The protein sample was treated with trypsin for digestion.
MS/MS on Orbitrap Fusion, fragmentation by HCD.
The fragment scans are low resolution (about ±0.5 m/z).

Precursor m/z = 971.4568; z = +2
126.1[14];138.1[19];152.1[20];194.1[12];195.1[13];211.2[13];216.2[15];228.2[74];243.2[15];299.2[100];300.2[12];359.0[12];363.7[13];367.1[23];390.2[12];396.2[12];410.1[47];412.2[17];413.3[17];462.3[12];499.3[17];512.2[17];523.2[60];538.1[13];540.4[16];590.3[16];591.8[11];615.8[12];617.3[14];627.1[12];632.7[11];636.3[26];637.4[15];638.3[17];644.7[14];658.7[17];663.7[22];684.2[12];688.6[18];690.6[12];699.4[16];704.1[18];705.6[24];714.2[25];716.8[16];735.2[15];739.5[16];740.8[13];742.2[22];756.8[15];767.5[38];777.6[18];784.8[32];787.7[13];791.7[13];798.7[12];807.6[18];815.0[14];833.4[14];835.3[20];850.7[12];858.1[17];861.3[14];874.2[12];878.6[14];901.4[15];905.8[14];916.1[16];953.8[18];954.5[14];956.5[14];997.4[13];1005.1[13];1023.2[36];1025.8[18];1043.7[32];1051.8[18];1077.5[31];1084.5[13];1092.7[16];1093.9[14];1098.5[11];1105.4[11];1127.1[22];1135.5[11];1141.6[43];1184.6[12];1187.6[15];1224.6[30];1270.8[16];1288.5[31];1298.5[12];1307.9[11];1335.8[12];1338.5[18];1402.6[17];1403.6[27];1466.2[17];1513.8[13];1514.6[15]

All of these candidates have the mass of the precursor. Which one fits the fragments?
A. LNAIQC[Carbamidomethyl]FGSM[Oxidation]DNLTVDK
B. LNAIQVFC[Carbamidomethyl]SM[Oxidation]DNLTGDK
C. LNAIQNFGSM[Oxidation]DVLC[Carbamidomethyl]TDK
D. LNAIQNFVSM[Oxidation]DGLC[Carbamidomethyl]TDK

Option: C; peptide: LNAIQNFGSM[Oxidation]DVLC[Carbamidomethyl]TDK. Matched b and y ions stand at 7 for A, 6 for B, 17 for C and 11 for D.

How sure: 99%
Fragment ions: 211.2 is b2-NH3 | 228.2 is b2 | 299.2 is b3 | 412.2 is b4 | 499.3 is y8++ | 523.2 is y4 | 540.4 is b5 | 636.3 is y5 | 833.4 is y7-NH3 | 858.1 is y15++ | 997.4 is y8 | 1084.5 is y9 | 1092.7 is b10 | 1141.6 is y10 | 1288.5 is y11 | 1402.6 is y12